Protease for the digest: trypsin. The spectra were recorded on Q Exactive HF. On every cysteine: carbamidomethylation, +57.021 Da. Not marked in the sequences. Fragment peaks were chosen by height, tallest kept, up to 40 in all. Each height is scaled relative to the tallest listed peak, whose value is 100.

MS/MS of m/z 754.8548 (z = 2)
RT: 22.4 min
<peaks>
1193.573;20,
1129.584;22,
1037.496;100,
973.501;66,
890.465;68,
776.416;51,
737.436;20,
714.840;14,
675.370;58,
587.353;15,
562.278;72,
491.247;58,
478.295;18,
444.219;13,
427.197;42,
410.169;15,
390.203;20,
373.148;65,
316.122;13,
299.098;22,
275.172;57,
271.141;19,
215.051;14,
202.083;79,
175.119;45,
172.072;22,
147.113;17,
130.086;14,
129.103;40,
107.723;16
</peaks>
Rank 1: SNNGVM(+15.99)NTLATDGAK 99%
PTMs: oxidation on M6; Formula: C59H101N19O25S; Monoisotopic mass: 1507.6937 Da; Precursor neutral mass: 1507.695 Da
Labelled peaks: {"129.103": "y1-H2O", "130.086": "y1-NH3", "147.113": "y1", "172.072": "internal NG", "202.083": "b2", "271.141": "internal NGV", "275.172": "y3", "299.098": "b3-NH3", "316.122": "b3", "373.148": "b4", "390.203": "y4", "491.247": "y5", "562.278": "y6", "675.370": "y7", "776.416": "y8", "890.465": "y9", "973.501": "y10-CH4SO", "1037.496": "y10", "1129.584": "y12-CH4SO", "1193.573": "y12"}